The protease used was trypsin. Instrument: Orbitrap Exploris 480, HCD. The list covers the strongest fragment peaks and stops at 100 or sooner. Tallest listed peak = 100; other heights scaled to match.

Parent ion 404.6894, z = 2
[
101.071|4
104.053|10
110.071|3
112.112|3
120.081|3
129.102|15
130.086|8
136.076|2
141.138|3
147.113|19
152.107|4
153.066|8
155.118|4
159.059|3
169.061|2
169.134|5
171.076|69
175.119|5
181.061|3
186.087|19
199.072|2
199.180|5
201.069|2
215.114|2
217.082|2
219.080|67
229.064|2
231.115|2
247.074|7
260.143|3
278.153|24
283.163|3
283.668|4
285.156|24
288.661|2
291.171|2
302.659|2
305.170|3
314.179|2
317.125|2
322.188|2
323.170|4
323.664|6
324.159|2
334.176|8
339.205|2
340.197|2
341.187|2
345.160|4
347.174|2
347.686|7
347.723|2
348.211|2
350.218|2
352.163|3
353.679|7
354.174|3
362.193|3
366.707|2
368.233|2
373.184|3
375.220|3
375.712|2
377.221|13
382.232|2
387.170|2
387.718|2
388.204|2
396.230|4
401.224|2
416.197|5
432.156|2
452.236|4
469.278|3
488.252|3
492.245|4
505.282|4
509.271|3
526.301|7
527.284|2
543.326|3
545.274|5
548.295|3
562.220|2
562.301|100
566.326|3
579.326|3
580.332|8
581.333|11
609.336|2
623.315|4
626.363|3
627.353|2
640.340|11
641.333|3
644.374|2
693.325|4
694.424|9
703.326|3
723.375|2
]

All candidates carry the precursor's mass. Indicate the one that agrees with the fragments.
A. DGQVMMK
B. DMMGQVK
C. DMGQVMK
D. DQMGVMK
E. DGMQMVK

It is C, DMGQVMK.

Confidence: confident
Fragment matches:
101.07	imm Q
104.05	imm M
129.10	y1-H2O
130.09	y1-NH3
147.11	y1
219.08	a2
229.06	b2-H2O
247.07	b2
260.14	y2-H2O
278.15	y2
285.16	internal GQV
317.13	internal MGQ
347.17	y6(2+)
377.22	y3
416.20	internal MGQV
432.16	b4
488.25	y4-NH3
505.28	y4
545.27	y5-NH3
562.30	y5